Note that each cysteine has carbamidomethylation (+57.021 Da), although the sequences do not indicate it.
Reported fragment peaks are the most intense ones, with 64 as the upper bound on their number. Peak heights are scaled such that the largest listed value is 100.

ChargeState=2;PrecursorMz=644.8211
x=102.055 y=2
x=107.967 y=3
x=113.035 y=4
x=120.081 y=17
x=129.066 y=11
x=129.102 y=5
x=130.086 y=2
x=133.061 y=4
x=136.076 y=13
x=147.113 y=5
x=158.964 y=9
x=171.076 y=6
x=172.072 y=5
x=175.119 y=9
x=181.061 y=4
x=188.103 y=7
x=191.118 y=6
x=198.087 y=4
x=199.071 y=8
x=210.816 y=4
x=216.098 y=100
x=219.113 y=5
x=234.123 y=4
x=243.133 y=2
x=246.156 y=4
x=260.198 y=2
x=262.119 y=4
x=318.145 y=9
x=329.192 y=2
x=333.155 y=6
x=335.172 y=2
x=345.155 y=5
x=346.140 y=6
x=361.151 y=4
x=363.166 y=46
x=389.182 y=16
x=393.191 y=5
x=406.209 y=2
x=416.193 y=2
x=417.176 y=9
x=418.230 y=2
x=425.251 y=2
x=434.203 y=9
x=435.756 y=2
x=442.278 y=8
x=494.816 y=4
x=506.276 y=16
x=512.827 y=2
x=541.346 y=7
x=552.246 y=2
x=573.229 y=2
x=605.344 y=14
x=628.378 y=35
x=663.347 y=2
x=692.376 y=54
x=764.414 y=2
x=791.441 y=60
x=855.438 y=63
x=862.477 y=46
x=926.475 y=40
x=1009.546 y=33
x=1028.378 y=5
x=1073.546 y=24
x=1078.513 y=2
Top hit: TNFAYSVLM(ox)AR
Probability: 0.99
Calculated mass: 1287.6282 Da; Intensity explained: 84%; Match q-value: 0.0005; From protein: Putative electron-transfer flavoprotein /FAD-dependent / fixCX-like protein (fixC, A0A2K5AT32); Location: 104-114; Organism: Candidatus Nitrosocaldus; Residues the ladder does not order: T1-N2
Identified fragments:
ion	m/z
y1+	175.119
y2+	246.156
y3+	393.191
y4+	506.276
y5+	605.344
y6+	692.376
y7+	855.438
y8+	926.475
y9+	1073.546
b2+	216.098
b3+	363.166
b4+	434.203
y3-CH4SO+	329.192
y4-CH4SO+	442.278
y5-CH4SO+	541.346
y6-CH4SO+	628.378
y7-CH4SO+	791.441
y8-CH4SO+	862.477
y9-CH4SO+	1009.546
b2-H2O+	198.087
b2-NH3+	199.071
b3-H2O+	345.155
b3-NH3+	346.140
b4-H2O+	416.193
b4-NH3+	417.176
a2+	188.103
a3+	335.172
a4+	406.209
internal-FA-CO	191.118
internal-FA	219.113
internal-NF-CO	234.123
internal-NF	262.119
internal-NFA	333.155
imm F	120.081
imm Y	136.076

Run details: The sample comes from Candidatus Nitrosocaldus cavascurensis. The digest was prepared with trypsin. Instrument for these spectra: Q Exactive HF. Charge deconvolution was applied to those fragments whose charge was readable.